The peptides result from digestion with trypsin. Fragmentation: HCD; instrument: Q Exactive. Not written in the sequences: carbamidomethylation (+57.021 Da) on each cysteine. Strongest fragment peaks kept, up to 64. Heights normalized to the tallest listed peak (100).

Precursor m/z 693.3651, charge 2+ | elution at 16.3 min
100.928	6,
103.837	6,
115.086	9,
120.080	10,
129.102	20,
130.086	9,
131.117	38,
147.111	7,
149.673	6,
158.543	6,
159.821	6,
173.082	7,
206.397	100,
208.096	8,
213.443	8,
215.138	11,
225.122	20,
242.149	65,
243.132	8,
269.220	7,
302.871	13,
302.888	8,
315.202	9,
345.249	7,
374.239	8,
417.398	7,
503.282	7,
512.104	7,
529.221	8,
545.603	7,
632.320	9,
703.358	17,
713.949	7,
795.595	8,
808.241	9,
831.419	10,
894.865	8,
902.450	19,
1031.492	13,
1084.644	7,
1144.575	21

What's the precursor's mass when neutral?
A neutral mass of 1384.716 Da follows from (m/z − 1.00728) × 2.

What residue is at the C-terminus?
Lysine, symbol K.

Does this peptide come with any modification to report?
Yes, deamidation on Q8.

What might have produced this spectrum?
LQLEAQAQ[Deamidated]EVQK 98%

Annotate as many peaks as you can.
y1-H2O 129.102, y1-NH3 130.086, y1 147.111, b2-NH3 225.122, b2 242.149, y3 374.239, y4 503.282, y5 632.320, y6 703.358, y7 831.419, y8 902.450, y9 1031.492, y10 1144.575

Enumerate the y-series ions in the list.
y1, y3, y4, y5, y6, y7, y8, y9 and y10.

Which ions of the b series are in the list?
b2.

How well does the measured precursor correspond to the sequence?
The theoretical value, m/z 693.3672, yields a relative error of -3.0 ppm.

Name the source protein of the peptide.
Small ribosomal subunit protein mS26 (Mrps26, Q80ZS3), residues 124 to 135.